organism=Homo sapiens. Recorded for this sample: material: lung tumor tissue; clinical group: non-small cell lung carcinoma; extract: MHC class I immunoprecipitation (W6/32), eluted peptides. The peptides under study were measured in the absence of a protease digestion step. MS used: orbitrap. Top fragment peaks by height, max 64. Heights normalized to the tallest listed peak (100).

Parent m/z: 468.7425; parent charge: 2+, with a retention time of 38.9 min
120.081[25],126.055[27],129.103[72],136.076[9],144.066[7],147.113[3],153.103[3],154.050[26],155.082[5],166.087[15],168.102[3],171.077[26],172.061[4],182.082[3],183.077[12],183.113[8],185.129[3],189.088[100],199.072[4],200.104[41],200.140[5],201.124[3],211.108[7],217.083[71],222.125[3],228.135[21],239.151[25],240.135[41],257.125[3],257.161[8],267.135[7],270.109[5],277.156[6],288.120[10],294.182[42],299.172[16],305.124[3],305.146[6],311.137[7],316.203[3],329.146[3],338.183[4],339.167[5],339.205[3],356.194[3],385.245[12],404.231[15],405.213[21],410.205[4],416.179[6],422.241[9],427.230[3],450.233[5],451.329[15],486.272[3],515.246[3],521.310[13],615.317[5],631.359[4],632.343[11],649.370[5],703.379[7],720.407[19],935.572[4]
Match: SEAQVQKF
Confidence: 99%
Other contenders: none
Molecular formula: C41H65N11O14 | Precursor error: -0.9 ppm | Explained intensity: 57% | Bonds covered: 6 of 7 | From protein: Protein PRRC2C (PRRC2C, Q9Y520) | Measured neutral mass: 935.470 Da | Order not fixed by the main ion series: S1-E2
Assigned peaks: 189.088 a2 | 217.083 b2 | 294.182 y2 | 200.104 AQ internal | 120.081 immonium F | 228.135 QV internal | 405.213 y3-17 | 720.407 y6 | 299.172 AQV internal | 404.231 y3-18 | 166.087 y1 | 521.310 y4 | 632.343 y5-17 | 288.120 b3 | 422.241 y3 | 257.161 QK internal | 311.137 EAQ-18 internal | 703.379 y6-17 | 277.156 y2-17 | 416.179 b4 | 649.370 y5 | 200.140 QV-28 internal | 270.109 b3-18 | 199.072 b2-18 | 515.246 b5 | 356.194 QVQ internal | 427.230 AQVQ internal | 329.146 EAQ internal